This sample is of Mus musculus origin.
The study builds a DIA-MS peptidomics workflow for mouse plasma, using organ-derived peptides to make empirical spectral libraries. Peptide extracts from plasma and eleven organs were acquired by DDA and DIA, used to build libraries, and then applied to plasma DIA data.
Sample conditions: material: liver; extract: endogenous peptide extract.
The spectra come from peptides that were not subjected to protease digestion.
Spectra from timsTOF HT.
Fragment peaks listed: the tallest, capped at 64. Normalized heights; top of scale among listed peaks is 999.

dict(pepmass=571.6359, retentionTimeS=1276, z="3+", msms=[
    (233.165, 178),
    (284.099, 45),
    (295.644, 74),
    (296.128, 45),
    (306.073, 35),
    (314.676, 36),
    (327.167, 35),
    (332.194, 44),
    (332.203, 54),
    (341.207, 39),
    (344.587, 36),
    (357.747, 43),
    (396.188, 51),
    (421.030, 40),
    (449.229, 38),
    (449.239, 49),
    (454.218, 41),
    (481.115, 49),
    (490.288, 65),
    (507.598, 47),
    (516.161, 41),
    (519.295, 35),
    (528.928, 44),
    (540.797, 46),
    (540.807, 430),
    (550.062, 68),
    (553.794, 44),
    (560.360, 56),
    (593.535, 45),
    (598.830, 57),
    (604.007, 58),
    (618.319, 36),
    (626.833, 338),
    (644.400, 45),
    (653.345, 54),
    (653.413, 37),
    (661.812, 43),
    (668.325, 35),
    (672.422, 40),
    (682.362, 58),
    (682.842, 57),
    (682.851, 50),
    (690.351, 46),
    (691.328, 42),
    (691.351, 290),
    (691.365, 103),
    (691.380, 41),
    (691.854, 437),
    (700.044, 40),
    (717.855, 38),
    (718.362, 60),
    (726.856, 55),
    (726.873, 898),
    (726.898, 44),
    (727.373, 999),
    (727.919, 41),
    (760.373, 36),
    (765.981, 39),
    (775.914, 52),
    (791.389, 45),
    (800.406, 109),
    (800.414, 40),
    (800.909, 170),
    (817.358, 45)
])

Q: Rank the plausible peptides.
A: LFAEGDTPVPHARRF, probability 99%

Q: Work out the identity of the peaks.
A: [(490.288, "y8++"), (540.807, "y9++"), (626.833, "y11++"), (691.351, "y12++"), (726.873, "y13++"), (800.406, "y14++"), (332.194, "b3+"), (618.319, "b12++"), (682.842, "y12-NH3++"), (717.855, "y13-H2O++"), (718.362, "y13-NH3++"), (791.389, "y14-H2O++"), (233.165, "a2+"), (691.854, "y12++ isotope"), (727.373, "y13++ isotope"), (800.909, "y14++ isotope")]